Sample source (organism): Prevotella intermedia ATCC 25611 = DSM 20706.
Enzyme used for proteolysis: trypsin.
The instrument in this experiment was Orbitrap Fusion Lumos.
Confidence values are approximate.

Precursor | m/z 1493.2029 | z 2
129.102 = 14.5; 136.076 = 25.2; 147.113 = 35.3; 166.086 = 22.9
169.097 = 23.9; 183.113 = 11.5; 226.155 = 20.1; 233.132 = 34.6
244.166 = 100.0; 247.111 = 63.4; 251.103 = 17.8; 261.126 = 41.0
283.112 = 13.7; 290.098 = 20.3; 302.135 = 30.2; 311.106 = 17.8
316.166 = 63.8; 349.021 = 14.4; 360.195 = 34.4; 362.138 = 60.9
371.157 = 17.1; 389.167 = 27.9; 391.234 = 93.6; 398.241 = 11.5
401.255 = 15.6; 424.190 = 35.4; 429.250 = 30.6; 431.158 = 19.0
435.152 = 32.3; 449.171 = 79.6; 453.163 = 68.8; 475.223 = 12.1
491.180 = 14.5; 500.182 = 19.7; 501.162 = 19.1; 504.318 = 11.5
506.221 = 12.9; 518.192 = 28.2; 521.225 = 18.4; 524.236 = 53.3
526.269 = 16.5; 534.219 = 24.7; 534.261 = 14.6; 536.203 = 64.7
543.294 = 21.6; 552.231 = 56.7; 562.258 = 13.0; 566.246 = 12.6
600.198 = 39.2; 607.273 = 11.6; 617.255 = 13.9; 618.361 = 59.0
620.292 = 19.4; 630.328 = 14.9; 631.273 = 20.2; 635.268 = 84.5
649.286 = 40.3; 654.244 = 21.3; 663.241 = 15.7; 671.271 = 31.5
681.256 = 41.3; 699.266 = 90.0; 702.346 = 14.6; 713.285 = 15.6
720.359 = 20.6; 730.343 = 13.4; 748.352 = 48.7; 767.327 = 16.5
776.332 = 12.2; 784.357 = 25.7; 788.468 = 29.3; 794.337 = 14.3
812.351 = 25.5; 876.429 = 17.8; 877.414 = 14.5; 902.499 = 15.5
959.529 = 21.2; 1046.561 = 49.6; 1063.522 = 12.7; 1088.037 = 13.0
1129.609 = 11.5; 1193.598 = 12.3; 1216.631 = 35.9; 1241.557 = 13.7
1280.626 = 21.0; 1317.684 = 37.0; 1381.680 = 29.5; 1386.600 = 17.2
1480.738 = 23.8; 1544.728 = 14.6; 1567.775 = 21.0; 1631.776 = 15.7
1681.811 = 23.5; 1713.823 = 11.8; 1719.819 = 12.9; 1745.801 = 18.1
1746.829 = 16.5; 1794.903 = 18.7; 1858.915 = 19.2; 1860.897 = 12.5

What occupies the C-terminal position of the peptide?
Lysine (K).

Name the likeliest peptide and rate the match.
YSSDVM(+15.99)IPAFLNSYTSM(+15.99)SGNGLNIFPK
Confidence in the match: near certain
Other possibilities: none close

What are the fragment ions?
y2 at 244.166, y3 at 391.234, b6 at 699.266, b6-CH4SO at 635.268, internal SDVM(+15.99) at 449.171, b4 at 453.163, internal PAF at 316.166, internal DVM(+15.99) at 362.138, y5 at 618.361, b5 at 552.231, a5 at 524.236, y10 at 1046.561, b7-CH4SO at 748.352, b6-H2O at 681.256, y13-CH4SO at 1317.684, y12-CH4SO at 1216.631, y1 at 147.113, internal VM(+15.99)I at 360.195, b4-H2O at 435.152, a6 at 671.271, internal IPAF at 429.250, internal SDV at 302.135, y13 at 1381.680, y7 at 788.468, internal SSDV at 389.167, a7 at 784.357, b7 at 812.351, Imm-Y at 136.076, b5-H2O at 534.219, y14-CH4SO at 1480.738, y16-CH4SO at 1681.811, internal PAFLN at 543.294, y9 at 959.529, y12 at 1280.626, y15-CH4SO at 1567.775, internal SSD at 290.098, y2-H2O at 226.155, y17 at 1858.915, y17-CH4SO at 1794.903, y16 at 1745.801, b2 at 251.103, y15 at 1631.776, y8 at 902.499, internal PAFLNS at 630.328, y14 at 1544.728, y1-H2O at 129.102, b7-H2O at 794.337, y11 at 1193.598, internal DVM(+15.99)I at 475.223, internal GLNI at 398.241, y4 at 504.318

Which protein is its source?
Por secretion system protein sov/gliding motility protein SprA (sov, A0A0S3UJ02), residues 2246 to 2272 (not unique: other genes encoding it, 1).

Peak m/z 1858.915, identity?
The ion observed at m/z 1858.915 is y17. It represents the last 17 residues (LNSYTSMSGNGLNIFPK), charge 1+.